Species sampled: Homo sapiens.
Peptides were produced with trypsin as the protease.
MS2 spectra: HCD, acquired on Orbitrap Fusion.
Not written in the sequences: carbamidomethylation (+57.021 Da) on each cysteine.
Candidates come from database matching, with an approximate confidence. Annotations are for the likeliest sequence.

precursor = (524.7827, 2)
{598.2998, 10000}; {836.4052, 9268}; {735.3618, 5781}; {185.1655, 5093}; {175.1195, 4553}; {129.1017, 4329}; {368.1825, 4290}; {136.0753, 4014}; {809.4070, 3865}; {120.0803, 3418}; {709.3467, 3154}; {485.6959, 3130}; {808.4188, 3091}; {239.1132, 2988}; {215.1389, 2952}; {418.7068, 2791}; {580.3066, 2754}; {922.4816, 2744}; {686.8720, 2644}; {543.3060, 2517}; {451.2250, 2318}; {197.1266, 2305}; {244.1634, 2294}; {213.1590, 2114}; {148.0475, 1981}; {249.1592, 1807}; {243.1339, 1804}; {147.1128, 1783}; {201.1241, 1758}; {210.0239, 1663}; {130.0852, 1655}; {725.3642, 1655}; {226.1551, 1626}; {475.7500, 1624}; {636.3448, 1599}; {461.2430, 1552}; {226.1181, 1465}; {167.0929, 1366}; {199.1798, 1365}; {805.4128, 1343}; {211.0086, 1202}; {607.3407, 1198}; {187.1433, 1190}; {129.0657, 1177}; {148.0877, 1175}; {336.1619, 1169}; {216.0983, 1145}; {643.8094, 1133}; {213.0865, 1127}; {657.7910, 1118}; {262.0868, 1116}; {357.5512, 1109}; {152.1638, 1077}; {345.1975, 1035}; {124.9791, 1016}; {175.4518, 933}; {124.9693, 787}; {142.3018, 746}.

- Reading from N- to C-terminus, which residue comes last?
  Arginine (R).

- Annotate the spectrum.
  120.0803 (Imm-F); 175.1195 (y1); 185.1655 (a2); 213.1590 (b2); 368.1825 (y5^2); 418.7068 (y6^2); 451.2250 (y3); 598.2998 (y4); 735.3618 (y5); 836.4052 (y6)

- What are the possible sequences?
  VLTHFFER (98%)

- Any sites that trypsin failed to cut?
  None.